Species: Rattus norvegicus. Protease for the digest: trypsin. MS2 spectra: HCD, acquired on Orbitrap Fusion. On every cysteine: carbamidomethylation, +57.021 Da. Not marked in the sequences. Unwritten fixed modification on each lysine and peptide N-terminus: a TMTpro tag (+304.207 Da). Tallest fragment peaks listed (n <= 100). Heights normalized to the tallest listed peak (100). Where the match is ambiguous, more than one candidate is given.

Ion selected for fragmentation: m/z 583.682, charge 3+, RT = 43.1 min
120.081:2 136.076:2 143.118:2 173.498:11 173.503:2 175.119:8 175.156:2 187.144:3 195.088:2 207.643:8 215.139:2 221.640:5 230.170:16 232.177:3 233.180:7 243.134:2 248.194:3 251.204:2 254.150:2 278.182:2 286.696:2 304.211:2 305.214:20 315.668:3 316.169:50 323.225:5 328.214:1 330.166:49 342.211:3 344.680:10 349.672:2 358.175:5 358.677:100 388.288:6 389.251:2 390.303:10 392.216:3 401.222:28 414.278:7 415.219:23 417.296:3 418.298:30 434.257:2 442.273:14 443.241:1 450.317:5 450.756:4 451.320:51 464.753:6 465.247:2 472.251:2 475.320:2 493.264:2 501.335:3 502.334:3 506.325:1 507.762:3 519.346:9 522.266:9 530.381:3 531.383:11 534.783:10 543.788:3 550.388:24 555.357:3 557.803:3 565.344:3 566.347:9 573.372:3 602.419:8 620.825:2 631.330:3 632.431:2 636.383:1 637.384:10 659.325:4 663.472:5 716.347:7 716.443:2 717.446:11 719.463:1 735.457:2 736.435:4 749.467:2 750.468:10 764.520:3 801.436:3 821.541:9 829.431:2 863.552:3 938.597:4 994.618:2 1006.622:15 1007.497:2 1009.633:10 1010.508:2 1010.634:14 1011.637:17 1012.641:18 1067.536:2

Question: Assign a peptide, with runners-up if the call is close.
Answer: CGHGIVGTIVK - almost certain

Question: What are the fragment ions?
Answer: 451.320 is y1+, 550.388 is y2+, 663.472 is y3+, 764.520 is y4+, 821.541 is y5+, 465.247 is b1+, 522.266 is b2+, 659.325 is b3+, 330.166 is b3++, 716.347 is b4+, 358.677 is b4++, 829.431 is b5+, 415.219 is b5++, 464.753 is b6++, 493.264 is b7++, 543.788 is b8++, 349.672 is b4-H2O++, 534.783 is b8-H2O++, 631.330 is a3+, 801.436 is a5+, 305.214 is cleaved tag

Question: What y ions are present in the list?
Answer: y1, y2, y3, y4 and y5.

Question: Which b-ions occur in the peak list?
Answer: b1, b2, b3, b4, b5, b6, b7 and b8.

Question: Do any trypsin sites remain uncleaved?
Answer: No missed cleavages.